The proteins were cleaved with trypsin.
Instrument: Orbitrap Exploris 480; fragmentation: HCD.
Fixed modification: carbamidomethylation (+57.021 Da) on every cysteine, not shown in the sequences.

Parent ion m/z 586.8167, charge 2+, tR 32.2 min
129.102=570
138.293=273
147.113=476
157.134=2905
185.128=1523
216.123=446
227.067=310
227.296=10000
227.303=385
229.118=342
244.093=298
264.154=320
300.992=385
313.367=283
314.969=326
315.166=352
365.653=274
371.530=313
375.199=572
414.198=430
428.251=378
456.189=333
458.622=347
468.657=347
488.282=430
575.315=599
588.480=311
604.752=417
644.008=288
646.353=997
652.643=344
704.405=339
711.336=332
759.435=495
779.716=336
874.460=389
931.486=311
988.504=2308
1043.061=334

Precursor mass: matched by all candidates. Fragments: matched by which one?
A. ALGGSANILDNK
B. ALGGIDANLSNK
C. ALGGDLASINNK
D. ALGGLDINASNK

Candidate C, ALGGDLASINNK. Compare the matched b and y ions: 5 for A, 7 for B, 11 for C and 6 for D.

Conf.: firm
Peak annotations: 129.102: y_1-H2O | 147.113: y_1 | 157.134: a_2 | 185.128: b_2 | 315.166: y_6-NH3^2 | 375.199: y_3 | 414.198: b_5 | 488.282: y_4 | 575.315: y_5 | 646.353: y_6 | 759.435: y_7 | 874.460: y_8 | 931.486: y_9 | 988.504: y_10